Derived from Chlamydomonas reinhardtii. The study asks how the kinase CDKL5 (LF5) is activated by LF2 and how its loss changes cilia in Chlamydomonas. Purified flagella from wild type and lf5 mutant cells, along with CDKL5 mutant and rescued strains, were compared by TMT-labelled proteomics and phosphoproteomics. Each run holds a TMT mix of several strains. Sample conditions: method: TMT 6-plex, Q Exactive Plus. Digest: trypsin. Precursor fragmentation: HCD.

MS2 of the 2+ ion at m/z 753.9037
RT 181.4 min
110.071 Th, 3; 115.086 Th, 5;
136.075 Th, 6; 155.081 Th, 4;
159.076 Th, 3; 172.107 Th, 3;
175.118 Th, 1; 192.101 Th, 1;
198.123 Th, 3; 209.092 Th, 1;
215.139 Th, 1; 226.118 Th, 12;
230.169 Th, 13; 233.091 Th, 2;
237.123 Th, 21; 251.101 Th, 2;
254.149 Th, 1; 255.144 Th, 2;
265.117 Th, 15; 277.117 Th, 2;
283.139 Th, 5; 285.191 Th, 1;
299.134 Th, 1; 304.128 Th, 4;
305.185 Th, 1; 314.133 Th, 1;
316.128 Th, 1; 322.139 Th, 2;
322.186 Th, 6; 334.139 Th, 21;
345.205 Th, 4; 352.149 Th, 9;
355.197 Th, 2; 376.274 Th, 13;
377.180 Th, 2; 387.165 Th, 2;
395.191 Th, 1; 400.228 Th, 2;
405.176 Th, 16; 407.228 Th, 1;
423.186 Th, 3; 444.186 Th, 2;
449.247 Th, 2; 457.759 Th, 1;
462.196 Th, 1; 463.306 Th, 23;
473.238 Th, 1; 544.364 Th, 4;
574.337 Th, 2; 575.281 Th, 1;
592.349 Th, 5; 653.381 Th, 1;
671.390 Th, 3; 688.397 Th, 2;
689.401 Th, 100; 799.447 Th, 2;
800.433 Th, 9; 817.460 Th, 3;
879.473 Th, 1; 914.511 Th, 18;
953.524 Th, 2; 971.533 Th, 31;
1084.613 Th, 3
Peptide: TYSAIGPQPESK(tmt)
Confidence: high, 99%
PTMs: a TMT 6/10/11-plex tag on K12
Calculated mass: 1505.7929 Da
Share of listed intensity explained: 86%
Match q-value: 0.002
Taxon: Chlamydomonas reinhardtii
Order taken from the database: T1-Y2
Marked peaks: {"y(1)": 376.274, "y(2)": 463.306, "y(3)": 592.349, "y(4)": 689.401, "y(5)": 817.460, "y(6)": 914.511, "y(6)^2": 457.759, "y(7)": 971.533, "y(8)": 1084.613, "b(2)": 265.117, "b(3)": 352.149, "b(4)": 423.186, "y(3)-H2O": 574.337, "y(4)-H2O": 671.390, "y(5)-H2O": 799.447, "y(5)-NH3": 800.433, "y(6)-NH3^2": 449.247, "y(7)-H2O": 953.524, "b(3)-H2O": 334.139, "b(4)-H2O": 405.176, "b(6)-H2O": 575.281, "a(2)": 237.123, "a(4)": 395.191, "GP internal": 155.081, "SA internal": 159.076, "PQ-CO internal": 198.123, "PQ internal": 226.118, "YS-H2O internal": 233.091, "YS internal": 251.101, "GPQ internal": 283.139, "YSA-H2O internal": 304.128, "PES internal": 314.133, "YSA internal": 322.139, "imm(Y)": 136.075, "intact tag": 230.169}